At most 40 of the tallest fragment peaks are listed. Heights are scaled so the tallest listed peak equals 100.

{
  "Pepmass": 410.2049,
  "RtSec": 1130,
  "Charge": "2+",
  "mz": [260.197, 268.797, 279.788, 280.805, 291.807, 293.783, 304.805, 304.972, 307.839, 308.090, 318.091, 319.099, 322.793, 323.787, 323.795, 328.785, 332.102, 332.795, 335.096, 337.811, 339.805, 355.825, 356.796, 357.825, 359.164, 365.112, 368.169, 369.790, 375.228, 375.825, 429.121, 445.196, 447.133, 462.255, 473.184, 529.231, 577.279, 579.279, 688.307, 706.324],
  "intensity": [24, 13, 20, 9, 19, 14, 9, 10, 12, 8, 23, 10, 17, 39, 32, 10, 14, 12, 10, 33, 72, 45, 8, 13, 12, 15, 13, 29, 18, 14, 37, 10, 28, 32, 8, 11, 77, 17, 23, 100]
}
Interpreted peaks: 706.324 (y6+), 577.279 (y5+), 462.255 (y4+), 447.133 (int EDSD), 260.197 (y2+), 688.307 (y6-H2O+), 318.091 (int DSD), 375.228 (y3+), 445.196 (b4+)
Top hit: LEDSDLK (firm)
Molecular formula: C34H58N8O15; Precursor error: -8.4 ppm; Measured neutral mass: 818.395 Da; Residues whose order the peaks leave open: L6-K7

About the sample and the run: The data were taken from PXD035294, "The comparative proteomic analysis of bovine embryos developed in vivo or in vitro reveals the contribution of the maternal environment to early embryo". The origin of the sample is Bos taurus. Proteolysis was carried out with trypsin. Instrument = timsTOF.